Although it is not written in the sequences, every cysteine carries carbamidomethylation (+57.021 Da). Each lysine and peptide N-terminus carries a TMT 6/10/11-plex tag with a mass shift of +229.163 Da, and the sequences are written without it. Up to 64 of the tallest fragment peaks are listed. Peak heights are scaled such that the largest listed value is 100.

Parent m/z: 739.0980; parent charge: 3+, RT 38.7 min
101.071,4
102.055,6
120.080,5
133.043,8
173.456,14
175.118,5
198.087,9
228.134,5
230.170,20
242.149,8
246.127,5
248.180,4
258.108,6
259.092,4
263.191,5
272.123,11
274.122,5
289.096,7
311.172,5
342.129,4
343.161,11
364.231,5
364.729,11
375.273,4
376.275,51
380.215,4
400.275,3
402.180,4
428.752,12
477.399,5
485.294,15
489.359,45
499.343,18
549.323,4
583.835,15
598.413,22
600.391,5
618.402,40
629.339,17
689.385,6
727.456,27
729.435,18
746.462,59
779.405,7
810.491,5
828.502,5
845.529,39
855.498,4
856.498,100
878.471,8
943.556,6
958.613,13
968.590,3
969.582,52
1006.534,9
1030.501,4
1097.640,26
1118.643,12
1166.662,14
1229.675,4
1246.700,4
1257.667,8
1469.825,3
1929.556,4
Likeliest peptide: VAVVEEIQCLVQELK
Estimated probability: 99%
Calculated monoisotopic mass: 2214.2699 Da | Precursor error: +1.0 ppm | Intensity explained: 75% | Backbone bonds with an ion: 13 of 14 | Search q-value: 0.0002 | Order taken from the database: V1-A2
Assignments: 376.275: y1 +K, 489.359: y2 +L, 618.402: y3 +E, 746.462: y4 +Q, 845.529: y5 +V, 958.613: y6 +L, 1118.643: y7 +C, 1246.700: y8 +Q, 400.275: b2 +VA, 499.343: b3 +V, 598.413: b4 +V, 727.456: b5 +E, 856.498: b6 +E, 969.582: b7 +I, 1097.640: b8 +Q, 1257.667: b9 +C, 1469.825: b11 +LV, 600.391: y3-H2O, 729.435: y4-NH3, 364.729: y4-H2O(2+), 828.502: y5-NH3, 1229.675: y8-NH3, 228.134: internal-VQ, 242.149: internal-IQ, 246.127: internal-CL-CO, 258.108: internal-QE, 259.092: internal-EE, 274.122: internal-CL, 289.096: internal-QC, 402.180: internal-IQC, 101.071: Imm-Q, 102.055: Imm-E, 133.043: Imm-C(cam), 230.170: whole tag

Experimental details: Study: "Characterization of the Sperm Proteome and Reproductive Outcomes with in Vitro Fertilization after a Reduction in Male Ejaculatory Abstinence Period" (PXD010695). The sample comes from Homo sapiens. Recorded for this sample: material: sperm from semen; clinical group: normal. Proteins were subjected to digestion with trypsin. The peptide ions were fragmented by HCD; the mass spectrometer was Orbitrap Fusion.